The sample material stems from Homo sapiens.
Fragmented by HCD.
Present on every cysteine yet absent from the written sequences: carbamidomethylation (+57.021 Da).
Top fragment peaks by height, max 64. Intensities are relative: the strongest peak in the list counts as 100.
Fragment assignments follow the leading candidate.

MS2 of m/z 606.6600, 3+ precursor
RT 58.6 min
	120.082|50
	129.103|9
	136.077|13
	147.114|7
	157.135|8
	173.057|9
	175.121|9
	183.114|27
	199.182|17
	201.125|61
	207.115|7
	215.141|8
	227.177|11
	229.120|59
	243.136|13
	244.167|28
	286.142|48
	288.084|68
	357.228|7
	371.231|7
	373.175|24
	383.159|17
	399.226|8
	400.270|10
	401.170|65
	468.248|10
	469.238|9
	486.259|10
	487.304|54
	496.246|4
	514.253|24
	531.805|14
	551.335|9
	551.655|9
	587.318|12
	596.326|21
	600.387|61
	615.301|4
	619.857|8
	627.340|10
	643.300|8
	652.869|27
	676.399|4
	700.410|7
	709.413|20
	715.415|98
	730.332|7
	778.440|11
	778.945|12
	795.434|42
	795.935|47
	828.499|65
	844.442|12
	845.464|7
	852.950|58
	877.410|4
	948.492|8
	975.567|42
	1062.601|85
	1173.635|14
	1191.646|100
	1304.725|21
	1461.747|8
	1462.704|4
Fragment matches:
1191.646 y_10
715.415 y_6
1062.601 y_9
288.084 int(DGD)
401.170 b_4
828.499 y_7
600.387 y_5
201.125 a_2
229.120 b_2
852.950 y_15^2+
487.304 y_4
120.082 imm. F
286.142 b_3
795.935 y_14^2+ M+1
795.434 y_14^2+
975.567 y_8
244.167 y_2
652.869 y_11^2+
373.175 a_4
514.253 b_5
596.326 y_10^2+
1304.725 y_11
709.413 y_12^2+
383.159 b_4-H2O
199.182 int(LI-CO)
1173.635 y_10-H2O
531.805 y_9^2+
243.136 int(IE)
587.318 y_10-H2O^2+
844.442 y_15-NH3^2+
227.177 int(LI)
486.259 a_5
627.340 b_6
400.270 y_3
129.103 y_1-H2O
173.057 int(DG)
215.141 int(IE-CO)
399.226 int(GDLI)
357.228 int(ISR)
147.114 y_1
700.410 y_12-H2O^2+
496.246 b_5-H2O
Leading candidate: IDGDLIESFLDISRPK [0.90]
Modifications: none
Monoisotopic mass: 1816.9571 Da
Explained intensity: 88%
Bond coverage: 15 of 15
Species: Homo sapiens
Measured neutral mass: 1816.958 Da
Order not fixed by the main ion series: none